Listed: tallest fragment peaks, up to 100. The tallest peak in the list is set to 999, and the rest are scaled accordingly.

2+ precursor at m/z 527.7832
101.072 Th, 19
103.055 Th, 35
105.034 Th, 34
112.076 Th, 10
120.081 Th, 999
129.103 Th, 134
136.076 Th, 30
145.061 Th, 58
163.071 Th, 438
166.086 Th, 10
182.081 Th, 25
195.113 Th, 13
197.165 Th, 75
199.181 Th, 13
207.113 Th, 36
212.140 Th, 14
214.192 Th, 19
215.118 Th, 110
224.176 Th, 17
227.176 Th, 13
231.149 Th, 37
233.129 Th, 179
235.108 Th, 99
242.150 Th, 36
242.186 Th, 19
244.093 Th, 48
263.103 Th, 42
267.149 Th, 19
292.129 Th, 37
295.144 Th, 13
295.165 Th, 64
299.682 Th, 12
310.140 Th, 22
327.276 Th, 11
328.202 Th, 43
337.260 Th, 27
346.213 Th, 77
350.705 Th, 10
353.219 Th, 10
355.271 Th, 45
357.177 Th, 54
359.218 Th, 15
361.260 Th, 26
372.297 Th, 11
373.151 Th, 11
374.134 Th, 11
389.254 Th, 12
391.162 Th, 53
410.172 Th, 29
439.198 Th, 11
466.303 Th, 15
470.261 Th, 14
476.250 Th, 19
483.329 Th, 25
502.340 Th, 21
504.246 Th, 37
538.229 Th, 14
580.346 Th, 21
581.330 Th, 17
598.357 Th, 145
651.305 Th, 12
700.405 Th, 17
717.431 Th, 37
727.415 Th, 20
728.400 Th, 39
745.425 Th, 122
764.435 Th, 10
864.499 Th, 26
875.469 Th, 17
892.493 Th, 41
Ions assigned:
immonium F	120.081
y2	163.071
b5	598.357
b6	745.425
int(FS)	235.108
y2-H2O	145.061
int(LQD)	357.177
int(QDF)	391.162
int(QD)	244.093
b3	355.271
int(DF)	263.103
b7	892.493
b6-NH3	728.400
y3-H2O	292.129
int(LQDF)	504.246
a6	717.431
int(LQ)	242.150
int(FS-CO)	207.113
int(DFF)	410.172
b3-H2O	337.260
a7	864.499
b4	483.329
y3	310.140
b5-H2O	580.346
b6-H2O	727.415
b2	242.186
int(FF-CO)	267.149
immonium Q	101.072
a2	214.192
b5-NH3	581.330
b7-NH3	875.469
b2-H2O	224.176
b4-NH3	466.303
int(QDFF)	538.229
int(LLQD)	470.261
int(FF)	295.144
int(LL-CO)	199.181
int(LL)	227.176
b5++	299.682
a3	327.276
y4-H2O	439.198
Suggested sequence: KLLQDFFSG [high]
PTMs: none | Error: +2.2 ppm | Explained intensity: 72% | Bonds covered: 6 of 8 | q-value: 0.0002 | Order not shown by the fragments: K1-L2, S8-G9

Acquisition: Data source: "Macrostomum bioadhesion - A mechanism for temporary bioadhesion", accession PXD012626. Species of origin: Macrostomum lignano. Recorded for this sample: strain: DV1; material: tail tissue; extract: deglycosylated. Protease for the digest: Lys-N. Spectra were acquired by HCD fragmentation; the instrument was Q Exactive.